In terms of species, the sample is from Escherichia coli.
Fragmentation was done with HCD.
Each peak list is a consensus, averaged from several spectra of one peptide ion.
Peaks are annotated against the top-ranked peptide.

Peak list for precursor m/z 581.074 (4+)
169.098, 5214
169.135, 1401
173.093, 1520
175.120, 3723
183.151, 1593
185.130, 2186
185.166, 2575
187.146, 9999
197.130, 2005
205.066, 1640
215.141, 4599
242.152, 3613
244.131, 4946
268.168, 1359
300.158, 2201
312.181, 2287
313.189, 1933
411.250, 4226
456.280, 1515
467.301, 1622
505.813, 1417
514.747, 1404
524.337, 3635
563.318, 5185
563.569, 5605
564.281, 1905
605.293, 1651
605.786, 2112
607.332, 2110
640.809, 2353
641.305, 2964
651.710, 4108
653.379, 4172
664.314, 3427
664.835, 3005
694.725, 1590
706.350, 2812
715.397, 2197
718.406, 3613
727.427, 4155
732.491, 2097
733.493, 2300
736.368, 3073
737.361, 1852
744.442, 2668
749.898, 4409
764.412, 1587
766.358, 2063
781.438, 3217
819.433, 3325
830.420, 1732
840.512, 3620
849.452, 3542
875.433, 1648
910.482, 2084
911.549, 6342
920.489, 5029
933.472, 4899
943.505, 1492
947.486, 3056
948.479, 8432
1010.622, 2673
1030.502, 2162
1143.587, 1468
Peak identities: [(727.43, "y7"), (840.51, "y8"), (911.55, "y9"), (456.28, "y9^2+"), (1010.62, "y10"), (505.81, "y10^2+"), (651.71, "y18^3+"), (694.73, "y19^3+"), (718.41, "y20^3+"), (563.32, "y21^4+"), (169.10, "b2"), (514.75, "b9^2+"), (653.38, "y6-NH3"), (242.15, "int AIG"), (563.57, "y21^4+ isotope")]
Best hit: APAEPQRYDAVLVAIGRVPNGK, 90%
Mods: none
Elemental formula: C103H169N31O30
Cleavages seen: 9 of 21
Protein: Dihydrolipoyl dehydrogenase (lpdA, P0A9P0)
Location: 257-278
Species: Escherichia coli
Order taken from the database: P5-D9, A10-L12, G16-K22